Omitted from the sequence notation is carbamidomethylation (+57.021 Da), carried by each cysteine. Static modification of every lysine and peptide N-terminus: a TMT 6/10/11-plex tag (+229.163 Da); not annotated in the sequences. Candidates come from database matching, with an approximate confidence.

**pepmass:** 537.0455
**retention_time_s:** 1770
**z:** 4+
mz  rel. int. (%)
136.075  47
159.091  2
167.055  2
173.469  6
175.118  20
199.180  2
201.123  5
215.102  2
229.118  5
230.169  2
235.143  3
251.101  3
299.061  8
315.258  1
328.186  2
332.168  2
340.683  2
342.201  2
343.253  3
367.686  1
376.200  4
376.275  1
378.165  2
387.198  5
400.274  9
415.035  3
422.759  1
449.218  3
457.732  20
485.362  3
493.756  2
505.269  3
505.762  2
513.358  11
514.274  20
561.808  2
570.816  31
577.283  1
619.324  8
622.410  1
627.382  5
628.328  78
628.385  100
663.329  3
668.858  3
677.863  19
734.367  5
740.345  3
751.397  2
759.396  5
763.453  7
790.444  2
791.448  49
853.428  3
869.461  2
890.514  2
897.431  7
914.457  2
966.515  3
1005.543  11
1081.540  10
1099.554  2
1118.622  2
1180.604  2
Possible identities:
#1 LGLDYVDLIYAHRPDR (confidence 99%)
Elemental formula: C95[13C]4H154N25[15N]O27; Error: -2.4 ppm; Share of listed intensity explained: 88%; Source protein: Putative voltage-gated protein (CTHT_0063760, G0SEH4)
Interpreted peaks: y1 +R at 175.118 | y3 +PD at 387.198 | y5^2+ +HR at 340.683 | y6 +A at 751.397 | y6^2+ at 376.200 | y7 +Y at 914.457 | y7^2+ at 457.732 | y8^2+ +I at 514.274 | y9^2+ +L at 570.816 | y10^2+ +D at 628.328 | y11^2+ +V at 677.863 | y12^2+ +Y at 759.396 | b1 +L at 343.253 | b2 +G at 400.274 | b3 +L at 513.358 | b4 +D at 628.385 | b5 +Y at 791.448 | b6 +V at 890.514 | b7 +D at 1005.543 | b8 +L at 1118.622 | y5-NH3 at 663.329 | y5-NH3^2+ at 332.168 | y6-NH3 at 734.367 | y6-NH3^2+ at 367.686 | y7-NH3 at 897.431 | y7-NH3^2+ at 449.218 | y8-H2O^2+ at 505.269 | y8-NH3^2+ at 505.762 | y9-H2O^2+ at 561.808 | y10-H2O^2+ at 619.324 | y11-H2O^2+ at 668.858 | a1 at 315.258 | a3 at 485.362 | a5 at 763.453 | int. LD-CO at 201.123 | int. VD at 215.102 | int. LD at 229.118 | int. VDL at 328.186 | int. DLI at 342.201 | int. DYV at 378.165 | imm Y at 136.075 | whole tag at 230.169

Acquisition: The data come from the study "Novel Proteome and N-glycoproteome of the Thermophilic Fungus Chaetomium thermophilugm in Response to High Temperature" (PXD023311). The sample was prepared from Thermochaetoides thermophila. Conditions of this sample: strain: CGMCC 3.17990; material: mycelium; medium: CCM medium; time: 3 days growth; temperature: 30, 50 and 55 °C mixed in one TMT set; fraction: 14. Digested with trypsin. Fragmentation: HCD; instrument: Q Exactive Plus.